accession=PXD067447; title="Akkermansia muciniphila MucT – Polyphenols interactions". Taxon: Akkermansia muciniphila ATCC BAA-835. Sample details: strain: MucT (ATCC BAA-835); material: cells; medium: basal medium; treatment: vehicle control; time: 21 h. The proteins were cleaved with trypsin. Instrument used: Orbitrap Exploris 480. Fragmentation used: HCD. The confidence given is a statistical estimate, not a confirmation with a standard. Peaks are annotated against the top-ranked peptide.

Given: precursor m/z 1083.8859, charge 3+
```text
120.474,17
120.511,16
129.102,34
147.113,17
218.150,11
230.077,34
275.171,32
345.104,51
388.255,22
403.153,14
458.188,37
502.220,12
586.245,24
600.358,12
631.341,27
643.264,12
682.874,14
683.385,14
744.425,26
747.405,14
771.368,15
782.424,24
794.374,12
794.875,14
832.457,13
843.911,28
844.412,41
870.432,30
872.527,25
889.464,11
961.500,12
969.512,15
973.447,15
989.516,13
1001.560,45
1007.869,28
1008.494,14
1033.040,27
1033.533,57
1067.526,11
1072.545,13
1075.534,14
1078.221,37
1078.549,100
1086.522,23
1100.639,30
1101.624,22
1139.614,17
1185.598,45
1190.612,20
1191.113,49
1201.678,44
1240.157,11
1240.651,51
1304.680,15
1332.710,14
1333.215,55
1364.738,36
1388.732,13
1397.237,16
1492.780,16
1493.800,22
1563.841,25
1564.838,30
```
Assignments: 1078.549: prec-NH3^3 isotope; 1033.533: y20^2 isotope; 345.104: b3; 1191.113: y23^2 isotope; 1001.560: y9; 1185.598: b11; 1201.678: y11; 844.412: b17^2 isotope; 1078.221: prec-NH3^3; 458.188: b4; 1364.738: y12; 129.102: y1-H2O; 230.077: b2; 275.171: y3; 870.432: b8; 1564.838: y14 isotope; 1100.639: y10; 843.911: b17^2; 631.341: y6; 1033.040: y20^2; 744.425: y7; 1563.841: y14; 872.527: y8; 586.245: b5; 782.424: y14^2; 1086.522: b10; 388.255: y4; 1190.612: y23^2; 147.113: y1; 973.447: b9; 771.368: b7; 794.875: b16^2 isotope; 1332.710: y26^2; 682.874: y12^2; 989.516: y19^2; 643.264: b6; 794.374: b16^2; 1240.157: y24^2; 218.150: y2
Best candidate: NDDLQGKVCLVSGSGNVAQYTVEKLNELGAK
Reliability: 0.99
PTMs: none
Theoretical neutral mass: 3248.6347 Da
Share of listed intensity explained: 72%
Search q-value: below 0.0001
Protein match: Glutamate dehydrogenase (Amuc_2051, B2UP90)
Position in protein: 226-256
Species: Akkermansia muciniphila
Precursor neutral mass: 3248.636 Da
Order not shown by the fragments: N1-D2, G13-N16, A18-Q19, N26-E27